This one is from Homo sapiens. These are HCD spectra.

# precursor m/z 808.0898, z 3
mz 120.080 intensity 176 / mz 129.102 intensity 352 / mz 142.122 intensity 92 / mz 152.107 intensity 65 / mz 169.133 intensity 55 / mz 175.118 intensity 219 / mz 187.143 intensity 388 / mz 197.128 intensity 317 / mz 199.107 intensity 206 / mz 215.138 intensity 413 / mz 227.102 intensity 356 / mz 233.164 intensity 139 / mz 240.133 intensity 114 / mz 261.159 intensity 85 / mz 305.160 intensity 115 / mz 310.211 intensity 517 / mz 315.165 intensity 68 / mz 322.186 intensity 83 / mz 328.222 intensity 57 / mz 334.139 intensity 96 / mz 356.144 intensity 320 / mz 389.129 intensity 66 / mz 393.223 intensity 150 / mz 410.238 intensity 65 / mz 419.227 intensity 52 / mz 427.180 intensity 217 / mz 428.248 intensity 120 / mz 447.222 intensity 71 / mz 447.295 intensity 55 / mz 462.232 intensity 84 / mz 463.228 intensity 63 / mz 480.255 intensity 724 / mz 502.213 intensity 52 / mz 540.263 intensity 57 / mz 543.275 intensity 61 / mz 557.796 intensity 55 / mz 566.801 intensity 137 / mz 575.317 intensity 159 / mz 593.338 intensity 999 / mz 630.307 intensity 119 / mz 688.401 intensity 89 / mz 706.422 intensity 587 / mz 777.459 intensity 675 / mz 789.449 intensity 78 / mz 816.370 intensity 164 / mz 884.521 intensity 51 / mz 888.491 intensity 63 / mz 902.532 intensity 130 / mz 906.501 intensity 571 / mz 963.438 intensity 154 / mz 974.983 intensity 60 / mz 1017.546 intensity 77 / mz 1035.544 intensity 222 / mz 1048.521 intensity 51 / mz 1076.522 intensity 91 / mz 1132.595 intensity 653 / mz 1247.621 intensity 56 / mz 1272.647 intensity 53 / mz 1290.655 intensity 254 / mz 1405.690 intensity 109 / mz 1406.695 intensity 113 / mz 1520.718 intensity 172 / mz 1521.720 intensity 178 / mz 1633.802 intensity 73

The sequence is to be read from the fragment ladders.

The precursor ion at m/z 808.0898 carries charge 3+, so its neutral mass is 2421.248 Da.

For the y series, read from the C-terminus and start from water plus a proton (19.018):
y1 175.118: +156.100 = R
y2 322.186: +147.068 = F
y3 393.223: +71.037 = A
y4 480.255: +87.032 = S
y5 593.338: +113.083 = L/I
y6 706.422: +113.084 = L/I
y7 777.459: +71.037 = A
y8 906.501: +129.042 = E
y9 1035.544: +129.043 = E
y10 1132.595: +97.051 = P
y11 1247.621: +115.026 = D
y13 1405.690: +158.069 = tentatively A + S, or G + T, order unknown
y14 1520.718: +115.028 = a mass that would fit D
y15 1633.802: +113.084 = L/I
Remainder from the last y ion to MH+: 788.45 = an unread stretch

b series, N-terminal residue first, counted from a proton (1.007):
b2 215.138: +214.131 = tentatively L/I + T, order unknown
b3 328.222: +113.084 = L/I
b(n) 789.449: +461.227 = an unread stretch
b(n) 902.532: +113.083 = L/I
b(n) 1290.655: +388.123 = an unread stretch

What the steps support is [gap 214.131]L[gap 461.227]L[gap 115.028][gap 158.069]DPEEALLSAFR; they leave the rest open. Any L could be I.

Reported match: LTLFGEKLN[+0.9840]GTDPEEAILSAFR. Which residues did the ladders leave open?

The gap of 214.131 is LT, calculated 214.132.
The gap of 461.227 is FGEK, calculated 461.227.
The gap of 115.028 is N[+0.9840], calculated 115.027.
The gap of 158.069 is GT, calculated 158.069.
Its calculated mass is 2421.243 Da, and the precursor gives 2421.248.

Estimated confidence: confident, 99%
What each peak is:
y1: 175.118
y2: 322.186
y3: 393.223
y4: 480.255
y5: 593.338
y6: 706.422
y7: 777.459
y8: 906.501
y9: 1035.544
y10: 1132.595
y10^2: 566.801
y11: 1247.621
y13: 1405.690
y14: 1520.718
y15: 1633.802
b2: 215.138
b3: 328.222
b7: 789.449
b8: 902.532
b12: 1290.655
y2-NH3: 305.160
y4-NH3: 463.228
y8-H2O: 888.491
y10-H2O^2: 557.796
b2-H2O: 197.128
b3-H2O: 310.211
b8-H2O: 884.521
b12-H2O: 1272.647
a2: 187.143
internal-PE-CO: 199.107
internal-PE: 227.102
internal-LF-CO: 233.164
internal-LF: 261.159
internal-GEK: 315.165
internal-FGE: 334.139
internal-PEE: 356.144
internal-N[+0.9840]GTD: 389.129
internal-TLFG: 419.227
internal-PEEA: 427.180
internal-GEKL: 428.248
internal-LFGE: 447.222
internal-FGEK: 462.232
internal-PEEAI: 540.263
imm F: 120.080
y13 13C: 1406.695
y14 13C: 1521.720